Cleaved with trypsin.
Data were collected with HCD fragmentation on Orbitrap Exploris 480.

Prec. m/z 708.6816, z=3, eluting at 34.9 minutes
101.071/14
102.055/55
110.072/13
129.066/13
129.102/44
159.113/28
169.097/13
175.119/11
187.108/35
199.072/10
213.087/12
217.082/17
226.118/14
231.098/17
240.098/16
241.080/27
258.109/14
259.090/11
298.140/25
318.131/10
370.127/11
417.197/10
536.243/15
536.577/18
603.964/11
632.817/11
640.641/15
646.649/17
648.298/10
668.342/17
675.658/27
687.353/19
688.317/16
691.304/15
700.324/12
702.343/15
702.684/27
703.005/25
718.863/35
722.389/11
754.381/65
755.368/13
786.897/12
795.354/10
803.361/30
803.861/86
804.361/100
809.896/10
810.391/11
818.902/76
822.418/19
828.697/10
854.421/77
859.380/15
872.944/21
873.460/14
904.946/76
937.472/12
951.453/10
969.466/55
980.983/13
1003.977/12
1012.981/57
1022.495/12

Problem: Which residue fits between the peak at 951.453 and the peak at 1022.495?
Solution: Difference 71.042, in line with alanine (A) (residue mass 71.037).

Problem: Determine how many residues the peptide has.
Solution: The peptide is 20 residues long.

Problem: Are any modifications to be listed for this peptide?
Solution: Yes, the peptide carries oxidation on M15.

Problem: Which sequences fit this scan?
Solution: VSETAEATANKAAEM(+15.99)KEATR [near certain]

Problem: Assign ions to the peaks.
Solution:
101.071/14 unknown
102.055/55 imm(E)
110.072/13 unknown
129.066/13 unknown
129.102/44 unknown
159.113/28 a2+
169.097/13 b2-H2O+
175.119/11 y1+
187.108/35 b2+
199.072/10 internal-SE-H2O
213.087/12 internal-ET-H2O
217.082/17 internal-SE
226.118/14 unknown
231.098/17 internal-ET
240.098/16 unknown
241.080/27 unknown
258.109/14 unknown
259.090/11 unknown
298.140/25 b3-H2O+
318.131/10 internal-SET
370.127/11 unknown
417.197/10 b4+
536.243/15 unknown
536.577/18 unknown
603.964/11 unknown
632.817/11 y11++
640.641/15 unknown
646.649/17 y18+++
648.298/10 unknown
668.342/17 y12++
675.658/27 y19+++
687.353/19 unknown
688.317/16 b7+
691.304/15 unknown
700.324/12 unknown
702.343/15 unknown
702.684/27 unknown
703.005/25 parent-NH3+++
718.863/35 y13++
722.389/11 unknown
754.381/65 y14++
755.368/13 unknown
786.897/12 unknown
795.354/10 unknown
803.361/30 unknown
803.861/86 unknown
804.361/100 unknown
809.896/10 y15-H2O++
810.391/11 y15-NH3++
818.902/76 y15++
822.418/19 y16-CH4SO++
828.697/10 unknown
854.421/77 y16++
859.380/15 unknown
872.944/21 y17-CH4SO++
873.460/14 unknown
904.946/76 y17++
937.472/12 y18-CH4SO++
951.453/10 y8+
969.466/55 y18++
980.983/13 y19-CH4SO++
1003.977/12 y19-H2O++
1012.981/57 y19++
1022.495/12 y9+